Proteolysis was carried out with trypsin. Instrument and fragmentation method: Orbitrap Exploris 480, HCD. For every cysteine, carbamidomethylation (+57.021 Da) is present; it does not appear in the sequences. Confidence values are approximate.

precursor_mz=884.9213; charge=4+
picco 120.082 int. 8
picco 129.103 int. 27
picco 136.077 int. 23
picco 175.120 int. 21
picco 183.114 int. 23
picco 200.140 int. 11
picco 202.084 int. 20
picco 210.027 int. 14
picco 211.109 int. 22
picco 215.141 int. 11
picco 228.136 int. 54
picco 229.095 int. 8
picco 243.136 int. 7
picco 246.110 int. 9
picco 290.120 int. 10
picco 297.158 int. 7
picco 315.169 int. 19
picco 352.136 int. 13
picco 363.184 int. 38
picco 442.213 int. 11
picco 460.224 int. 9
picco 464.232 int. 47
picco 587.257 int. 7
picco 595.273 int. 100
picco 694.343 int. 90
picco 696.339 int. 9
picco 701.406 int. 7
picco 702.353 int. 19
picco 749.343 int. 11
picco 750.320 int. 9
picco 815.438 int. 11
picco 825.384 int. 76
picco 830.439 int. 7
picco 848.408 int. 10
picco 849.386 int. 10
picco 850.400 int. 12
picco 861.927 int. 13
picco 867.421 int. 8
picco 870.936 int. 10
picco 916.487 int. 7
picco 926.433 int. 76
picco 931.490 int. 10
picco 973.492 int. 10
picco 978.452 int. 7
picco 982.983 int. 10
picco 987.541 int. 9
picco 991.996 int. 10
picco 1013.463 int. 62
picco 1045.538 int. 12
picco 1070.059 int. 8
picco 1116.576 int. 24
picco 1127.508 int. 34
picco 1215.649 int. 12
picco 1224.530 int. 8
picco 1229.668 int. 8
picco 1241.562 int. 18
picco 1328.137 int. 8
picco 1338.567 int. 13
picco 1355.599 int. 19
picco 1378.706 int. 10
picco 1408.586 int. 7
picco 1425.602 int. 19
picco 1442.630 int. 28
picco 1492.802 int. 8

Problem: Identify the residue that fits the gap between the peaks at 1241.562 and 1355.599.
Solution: The residue mass of asparagine (N) is 114.043, which matches the gap of 114.037.

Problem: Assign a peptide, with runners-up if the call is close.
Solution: LNSTGMYVANTKPGGFTIEISNNNSTMVMTGMR
Probability: 99%

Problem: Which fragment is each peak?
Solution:
120.08  immonium F
136.08  immonium Y
175.12  y1
200.14  a2
202.08  int. NS
211.11  b2-NH3
215.14  int. TI
228.14  b2
229.10  int. NN
243.14  int. IE
246.11  int. STG
290.12  int. TGM
297.16  b3-H2O
315.17  b3
352.14  int. GMY
363.18  y3
460.22  int. PGGFT
464.23  y4
587.26  b6-NH3
595.27  y5
694.34  y6
750.32  b7-NH3
825.38  y7
848.41  b8-H2O
849.39  b8-NH3
867.42  y24³⁺
926.43  y8
982.98  b19-NH3²⁺
1013.46  y9
1127.51  y10
1224.53  y11-NH3
1241.56  y11
1338.57  y12-NH3
1355.60  y12
1425.60  y13-NH3
1442.63  y13

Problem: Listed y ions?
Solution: y1, y3, y4, y5, y6, y7, y8, y9, y10, y11, y12, y13 and y24.

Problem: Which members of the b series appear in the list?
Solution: b2 and b3.

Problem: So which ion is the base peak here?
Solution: m/z: 595.273 | Ion: y5 | Description: the last 5 residues (MTGMR), charge 1+

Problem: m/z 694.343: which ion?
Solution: m/z 694.343, ion y6, the last 6 residues (VMTGMR), charge 1+.